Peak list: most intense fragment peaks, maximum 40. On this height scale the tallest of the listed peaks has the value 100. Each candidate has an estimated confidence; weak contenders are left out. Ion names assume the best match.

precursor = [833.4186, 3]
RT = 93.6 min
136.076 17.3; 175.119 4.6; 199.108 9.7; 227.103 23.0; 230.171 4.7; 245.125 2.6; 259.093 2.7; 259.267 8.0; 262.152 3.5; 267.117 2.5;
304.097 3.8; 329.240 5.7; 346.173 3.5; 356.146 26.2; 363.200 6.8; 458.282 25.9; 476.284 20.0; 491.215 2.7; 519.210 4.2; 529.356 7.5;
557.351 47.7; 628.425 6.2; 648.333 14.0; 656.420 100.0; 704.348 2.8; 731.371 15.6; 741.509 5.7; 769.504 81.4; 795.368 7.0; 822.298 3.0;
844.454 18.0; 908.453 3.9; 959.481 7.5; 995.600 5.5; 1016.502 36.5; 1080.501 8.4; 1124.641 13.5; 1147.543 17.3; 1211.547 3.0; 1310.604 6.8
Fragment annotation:
  175.119 y1
  262.152 y2
  363.200 y3
  476.284 y4
  648.333 y6
  795.368 y7
  908.453 y8
  1080.501 y10
  1211.547 y11
  329.240 b1
  458.282 b2
  557.351 b3
  656.420 b4
  769.504 b5
  995.600 b7
  1124.641 b8
  245.125 y2-17
  346.173 y3-17
  731.371 y7-64
  844.454 y8-64
  959.481 y9-64
  1016.502 y10-64
  1147.543 y11-64
  1310.604 y12-64
  529.356 a3
  628.425 a4
  741.509 a5
  199.108 internal PE-28
  227.103 internal PE
  259.093 internal EE
  304.097 internal MGD
  356.146 internal PEE
  519.210 internal PEEY
  136.076 immonium Y
  230.171 tag ion
Sequence: [+229.1629]-VEVVIPEEYMGDIM[+15.9949]GDITSR (prob. 0.99)
Molecular formula: C105[13C]4H177N24[15N]O37S2
Calculated monoisotopic mass: 2497.2283 Da
Mass error: +2.3 ppm
Intensity explained: 97%
Backbone bonds with an ion: 16 of 19
Protein: Elongation factor G (fusA, P80868)
Residues: 606-625
Taxon: Bacillus subtilis
Observed mass: 2497.234 Da

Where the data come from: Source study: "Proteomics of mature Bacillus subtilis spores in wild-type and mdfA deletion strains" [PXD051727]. The specimen is from Bacillus subtilis PY79. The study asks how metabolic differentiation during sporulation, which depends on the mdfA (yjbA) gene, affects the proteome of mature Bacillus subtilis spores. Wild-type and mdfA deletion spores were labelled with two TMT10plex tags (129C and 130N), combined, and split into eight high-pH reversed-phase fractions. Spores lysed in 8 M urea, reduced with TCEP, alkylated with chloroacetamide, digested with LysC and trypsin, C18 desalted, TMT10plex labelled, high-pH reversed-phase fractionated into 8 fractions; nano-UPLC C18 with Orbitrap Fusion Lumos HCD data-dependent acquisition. Protease: trypsin.